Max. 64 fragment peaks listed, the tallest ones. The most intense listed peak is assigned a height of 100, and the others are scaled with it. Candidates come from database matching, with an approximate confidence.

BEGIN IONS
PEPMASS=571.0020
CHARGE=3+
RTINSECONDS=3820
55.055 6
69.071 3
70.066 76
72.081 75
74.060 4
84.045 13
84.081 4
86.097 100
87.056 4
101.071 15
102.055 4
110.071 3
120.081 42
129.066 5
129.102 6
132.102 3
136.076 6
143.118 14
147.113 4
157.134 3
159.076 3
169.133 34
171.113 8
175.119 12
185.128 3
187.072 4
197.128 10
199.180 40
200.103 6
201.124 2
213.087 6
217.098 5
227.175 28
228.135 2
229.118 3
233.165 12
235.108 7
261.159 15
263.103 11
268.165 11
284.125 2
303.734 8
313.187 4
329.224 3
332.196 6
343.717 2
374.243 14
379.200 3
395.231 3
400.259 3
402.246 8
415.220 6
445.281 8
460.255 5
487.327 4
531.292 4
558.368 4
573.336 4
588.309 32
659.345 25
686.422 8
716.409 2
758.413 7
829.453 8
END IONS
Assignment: ILFLAQPVAVAGENLR - confident, 99%
PTMs: none; Chemical formula: C79H131N21O21; Calculated mass: 1709.9828 Da; Error: +0.8 ppm; Backbone bonds with an ion: 12 of 15; Neutral mass: 1709.984 Da
Peak assignments:
175.119 y1
402.246 y3
531.292 y4
588.309 y5
659.345 y6
758.413 y7
829.453 y8
227.175 b2
374.243 b3
487.327 b4
558.368 b5
686.422 b6
199.180 a2
129.066 int(AG)
143.118 int(VA-CO)
157.134 int(LA-CO)
159.076 int(GE-CO)
169.133 int(PV-CO)
171.113 int(VA)
185.128 int(LA)
187.072 int(GE)
197.128 int(PV)
200.103 int(AQ)
228.135 int(NL)
233.165 int(LF-CO)
261.159 int(LF)
268.165 int(PVA)
313.187 int(LAQ)
332.196 int(FLA)
445.281 int(LFLA)
460.255 int(FLAQ)
70.066 Imm-P
72.081 Imm-V
84.045 Imm-E-H2O
86.097 Imm-L/I
87.056 Imm-N
101.071 Imm-Q
102.055 Imm-E
120.081 Imm-F

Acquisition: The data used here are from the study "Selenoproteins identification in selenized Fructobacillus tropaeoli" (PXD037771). Sample source (organism): Fructobacillus tropaeoli. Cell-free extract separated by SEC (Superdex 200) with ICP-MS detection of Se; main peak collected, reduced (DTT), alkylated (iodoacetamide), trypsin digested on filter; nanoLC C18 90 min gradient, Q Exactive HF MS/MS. Sample details: strain: CRL 2034; material: cell-free extract; medium: MRSf; time: 24 h growth; extract: size-exclusion chromatography selenium peak fraction, trypsin digest. Enzymatic digestion was performed using trypsin. For these measurements the instrument was Q Exactive HF and fragmentation was done by HCD.